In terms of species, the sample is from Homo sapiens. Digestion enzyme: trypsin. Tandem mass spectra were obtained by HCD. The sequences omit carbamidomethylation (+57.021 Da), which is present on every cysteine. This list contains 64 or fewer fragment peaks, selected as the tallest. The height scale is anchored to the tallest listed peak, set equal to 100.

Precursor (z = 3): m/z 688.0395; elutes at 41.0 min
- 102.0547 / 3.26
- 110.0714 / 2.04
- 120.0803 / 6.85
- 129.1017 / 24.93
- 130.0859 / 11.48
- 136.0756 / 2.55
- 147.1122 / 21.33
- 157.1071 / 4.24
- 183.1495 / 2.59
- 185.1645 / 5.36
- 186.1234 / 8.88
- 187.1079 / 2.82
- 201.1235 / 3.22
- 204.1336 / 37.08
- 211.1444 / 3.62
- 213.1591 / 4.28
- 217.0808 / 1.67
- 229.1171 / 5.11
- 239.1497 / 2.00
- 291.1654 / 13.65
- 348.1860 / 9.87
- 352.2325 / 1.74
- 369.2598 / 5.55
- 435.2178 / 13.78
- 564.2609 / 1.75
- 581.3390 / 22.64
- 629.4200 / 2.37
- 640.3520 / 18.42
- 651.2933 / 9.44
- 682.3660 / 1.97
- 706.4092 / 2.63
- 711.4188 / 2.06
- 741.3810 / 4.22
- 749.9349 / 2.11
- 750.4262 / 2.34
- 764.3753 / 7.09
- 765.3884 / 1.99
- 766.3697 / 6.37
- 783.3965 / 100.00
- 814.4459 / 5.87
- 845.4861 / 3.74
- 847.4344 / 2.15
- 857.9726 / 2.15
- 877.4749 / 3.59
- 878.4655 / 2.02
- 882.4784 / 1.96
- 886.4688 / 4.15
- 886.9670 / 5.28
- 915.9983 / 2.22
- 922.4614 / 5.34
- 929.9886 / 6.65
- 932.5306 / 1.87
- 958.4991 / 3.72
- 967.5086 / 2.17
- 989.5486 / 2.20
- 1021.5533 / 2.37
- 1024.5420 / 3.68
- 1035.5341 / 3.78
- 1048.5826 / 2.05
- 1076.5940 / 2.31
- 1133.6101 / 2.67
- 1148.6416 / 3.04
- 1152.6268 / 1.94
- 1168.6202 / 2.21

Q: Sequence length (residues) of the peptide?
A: 19 residues in total.

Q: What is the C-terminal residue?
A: Residue: lysine (K).

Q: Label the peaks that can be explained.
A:
y1 147.1122
y2 204.1336
y3 291.1654
y4 348.1860
y5 435.2178
y6 564.2609
y7 651.2933
y8 764.3753
y10 1024.5420
y12^2+ 640.3520
y14^2+ 741.3810
b3 369.2598
b5 581.3390
b7 783.3965
b8 882.4784
b12^2+ 706.4092
b14^2+ 814.4459
b16^2+ 886.4688
b17^2+ 929.9886
b18^2+ 958.4991
y1-H2O 129.1017
y1-NH3 130.0859
y2-H2O 186.1234
y2-NH3 187.1079
b3-NH3 352.2325
b7-H2O 765.3884
b7-NH3 766.3697
b9-NH3 1021.5533
b10-NH3 1168.6202
p-NH3^3+ 682.3660
int(LV-CO) 185.1645
int(LS) 201.1235
int(LV) 213.1591
int(SE) 217.0808
imm. E 102.0547
imm. F 120.0803
b16^2+ 13C 886.9670

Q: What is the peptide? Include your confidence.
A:
- RLVPDSDVRFLLSESGSGK - very high, 99%

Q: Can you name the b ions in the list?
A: b3, b5, b7, b8, b12, b14, b16, b17 and b18.